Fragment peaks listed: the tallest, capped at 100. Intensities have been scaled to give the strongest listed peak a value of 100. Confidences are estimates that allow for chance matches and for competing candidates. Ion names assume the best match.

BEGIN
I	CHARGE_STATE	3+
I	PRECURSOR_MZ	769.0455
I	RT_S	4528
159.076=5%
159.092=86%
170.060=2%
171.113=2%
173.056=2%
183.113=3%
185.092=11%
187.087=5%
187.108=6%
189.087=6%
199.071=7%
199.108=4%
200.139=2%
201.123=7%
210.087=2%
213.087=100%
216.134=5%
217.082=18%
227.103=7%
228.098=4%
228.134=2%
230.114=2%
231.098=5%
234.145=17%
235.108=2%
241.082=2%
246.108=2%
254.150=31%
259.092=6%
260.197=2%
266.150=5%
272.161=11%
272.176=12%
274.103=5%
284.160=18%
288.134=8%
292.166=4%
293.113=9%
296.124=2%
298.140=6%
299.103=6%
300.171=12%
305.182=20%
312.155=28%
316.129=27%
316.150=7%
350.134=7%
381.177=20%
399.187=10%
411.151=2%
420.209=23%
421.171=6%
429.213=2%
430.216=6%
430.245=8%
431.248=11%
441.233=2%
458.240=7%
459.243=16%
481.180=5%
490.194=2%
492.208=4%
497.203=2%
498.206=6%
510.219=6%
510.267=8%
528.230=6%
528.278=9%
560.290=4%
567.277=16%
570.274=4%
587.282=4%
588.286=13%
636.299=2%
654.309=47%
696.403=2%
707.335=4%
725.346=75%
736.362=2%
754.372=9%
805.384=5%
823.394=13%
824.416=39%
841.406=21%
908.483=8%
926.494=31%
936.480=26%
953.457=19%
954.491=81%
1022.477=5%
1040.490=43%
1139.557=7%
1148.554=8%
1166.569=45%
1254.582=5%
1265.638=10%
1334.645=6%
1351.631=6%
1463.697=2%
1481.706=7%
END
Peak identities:
- 234.145: y2
- 305.182: y3
- 420.209: y4
- 567.277: y5
- 654.309: y6
- 725.346: y7
- 824.416: y8
- 953.457: y9
- 1040.490: y10
- 1139.557: y11
- 1254.582: y12
- 1351.631: y13
- 259.092: b2
- 528.278: b4
- 754.372: b6
- 841.406: b7
- 954.491: b8
- 1166.569: b10
- 1265.638: b11
- 1481.706: b13
- 216.134: y2-H2O
- 636.299: y6-H2O
- 707.335: y7-H2O
- 1022.477: y10-H2O
- 241.082: b2-H2O
- 510.267: b4-H2O
- 736.362: b6-H2O
- 823.394: b7-H2O
- 936.480: b8-H2O
- 1148.554: b10-H2O
- 1463.697: b13-H2O
- 231.098: a2
- 926.494: a8
- 159.076: internal AS
- 171.113: internal VA
- 183.113: internal SL-H2O
- 185.092: internal PD-CO
- 187.108: internal VS
- 189.087: internal ES-CO
- 199.071: internal ES-H2O
- 199.108: internal PE-CO
- 201.123: internal SL
- 213.087: internal PD
- 217.082: internal ES
- 227.103: internal PE
- 235.108: internal SF
- 274.103: internal DAS
- 298.140: internal VSE-H2O
- 312.155: internal PDV
- 316.150: internal VSE
- 350.134: internal SFD
- 399.187: internal PDVS
- 421.171: internal ASFD
- 528.230: internal PDVSE
Hits: {"EELRPESLPDVSEVASFDASK": 0.99}
Modified residues: none | Error: +1.1 ppm | Share of listed intensity explained: 68% | Bond coverage: 16 of 20 | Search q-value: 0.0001

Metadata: Digestion: trypsin. What were the spectra measured on? Q Exactive.